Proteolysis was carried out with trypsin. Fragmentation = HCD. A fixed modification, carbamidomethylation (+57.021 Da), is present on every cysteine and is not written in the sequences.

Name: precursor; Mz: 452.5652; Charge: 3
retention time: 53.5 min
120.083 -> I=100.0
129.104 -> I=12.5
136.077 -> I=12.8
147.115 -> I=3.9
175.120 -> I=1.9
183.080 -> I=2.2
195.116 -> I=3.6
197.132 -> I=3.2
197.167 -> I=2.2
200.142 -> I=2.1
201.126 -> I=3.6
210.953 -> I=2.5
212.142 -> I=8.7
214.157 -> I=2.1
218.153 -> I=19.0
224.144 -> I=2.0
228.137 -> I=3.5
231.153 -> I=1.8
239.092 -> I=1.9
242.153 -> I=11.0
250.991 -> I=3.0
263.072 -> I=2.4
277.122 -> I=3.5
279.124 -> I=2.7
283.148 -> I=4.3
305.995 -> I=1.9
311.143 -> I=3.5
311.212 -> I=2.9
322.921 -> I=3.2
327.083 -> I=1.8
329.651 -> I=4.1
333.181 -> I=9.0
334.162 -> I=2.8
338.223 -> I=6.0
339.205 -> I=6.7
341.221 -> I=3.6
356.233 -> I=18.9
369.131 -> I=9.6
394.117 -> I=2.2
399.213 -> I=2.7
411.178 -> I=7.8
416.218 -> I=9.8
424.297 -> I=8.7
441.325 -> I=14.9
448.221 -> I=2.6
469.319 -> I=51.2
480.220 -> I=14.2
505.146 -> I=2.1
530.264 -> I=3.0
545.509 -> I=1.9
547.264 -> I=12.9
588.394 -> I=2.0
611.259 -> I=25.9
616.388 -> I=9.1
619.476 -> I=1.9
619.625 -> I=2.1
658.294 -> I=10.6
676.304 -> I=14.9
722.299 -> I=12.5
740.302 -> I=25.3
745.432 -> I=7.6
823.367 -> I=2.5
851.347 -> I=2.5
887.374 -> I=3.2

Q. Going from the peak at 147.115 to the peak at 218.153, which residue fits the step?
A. The peaks are 71.038 apart, matching alanine (A) with residue mass 71.037.

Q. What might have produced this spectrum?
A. KVQIFEMM[Oxidation]DAK (prob. 0.95); or KVQIFEM[Oxidation]MDAK (prob. 0.05)
Positional isomers that this scan does not fully resolve.

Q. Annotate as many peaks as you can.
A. 120.083 is F immonium, 129.104 is y1-H2O+, 147.115 is y1+, 200.142 is y2-H2O+, 201.126 is y2-NH3+, 214.157 is int QI-CO, 218.153 is y2+, 228.137 is int VQ, 242.153 is int QI, 263.072 is int M[Oxidation]D, 277.122 is int FE, 333.181 is y3+, 338.223 is b3-H2O+, 339.205 is b3-NH3+, 341.221 is int VQI, 356.233 is b3+, 394.117 is int MM[Oxidation]D, 416.218 is y4-CH4SO+, 441.325 is a4+, 469.319 is b4+, 480.220 is y4+, 547.264 is y5-CH4SO+, 588.394 is a5+, 611.259 is y5+, 616.388 is b5+, 676.304 is y6-CH4SO+, 722.299 is y6-H2O+, 740.302 is y6+, 745.432 is b6+, 887.374 is y7+

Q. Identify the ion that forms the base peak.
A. m/z 120.083, ion F immonium, the immonium ion of phenylalanine.

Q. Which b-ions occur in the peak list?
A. b3, b4, b5 and b6.

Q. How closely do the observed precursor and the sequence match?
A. m/z calculated: 452.5614. Resulting error: +8.3 ppm.